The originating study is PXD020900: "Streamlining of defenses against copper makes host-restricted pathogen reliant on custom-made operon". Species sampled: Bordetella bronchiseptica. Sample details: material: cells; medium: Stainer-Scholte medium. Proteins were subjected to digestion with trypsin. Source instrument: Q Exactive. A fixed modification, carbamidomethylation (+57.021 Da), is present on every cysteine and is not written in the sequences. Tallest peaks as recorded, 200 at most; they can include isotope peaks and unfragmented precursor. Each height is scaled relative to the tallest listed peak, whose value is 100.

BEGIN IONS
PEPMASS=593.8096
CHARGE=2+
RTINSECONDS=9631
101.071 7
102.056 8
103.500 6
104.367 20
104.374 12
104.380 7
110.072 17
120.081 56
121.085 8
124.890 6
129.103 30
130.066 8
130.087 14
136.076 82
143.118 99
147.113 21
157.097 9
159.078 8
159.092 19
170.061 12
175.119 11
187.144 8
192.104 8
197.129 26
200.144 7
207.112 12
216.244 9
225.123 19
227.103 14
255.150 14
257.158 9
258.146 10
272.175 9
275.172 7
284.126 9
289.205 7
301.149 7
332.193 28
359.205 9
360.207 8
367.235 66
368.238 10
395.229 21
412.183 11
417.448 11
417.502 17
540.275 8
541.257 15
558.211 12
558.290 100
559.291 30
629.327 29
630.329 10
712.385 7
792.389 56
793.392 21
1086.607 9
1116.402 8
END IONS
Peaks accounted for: 147.11 (y1 +K), 275.17 (y2 +Q), 332.19 (y3 +G), 792.39 (y7), 225.12 (b2 +(pyro)-QI), 395.23 (b4 +GI), 558.29 (b5 +Y), 629.33 (b6 +A), 129.10 (y1-H2O), 130.09 (y1-NH3), 257.16 (y2-H2O), 258.15 (y2-NH3), 207.11 (b2-H2O), 197.13 (a2), 367.24 (a4), 227.10 (PE internal), 284.13 (PEG internal), 412.18 (PEGQ internal), 101.07 (Q immonium), 102.06 (E immonium), 136.08 (Y immonium), 368.24 (a4 M+1), 559.29 (b5 M+1), 630.33 (b6 M+1), 793.39 (y7 M+1)
Peptide: (pyro)-QIGIYAPEGQK
ID confidence: 99%
Alternative assignments: -
Modified residues: cyclisation to pyroglutamate on the N-terminus; Molecular formula: C54H83N13O17; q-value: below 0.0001; From protein: Pyruvate dehydrogenase E1 component (aceE, A0ABR4RFW5); Position in protein: 547-557; Organism: Bordetella bronchiseptica; Precursor neutral mass: 1185.605 Da; Residues whose order the peaks leave open: Q1-I2, G3-I4, P7-E8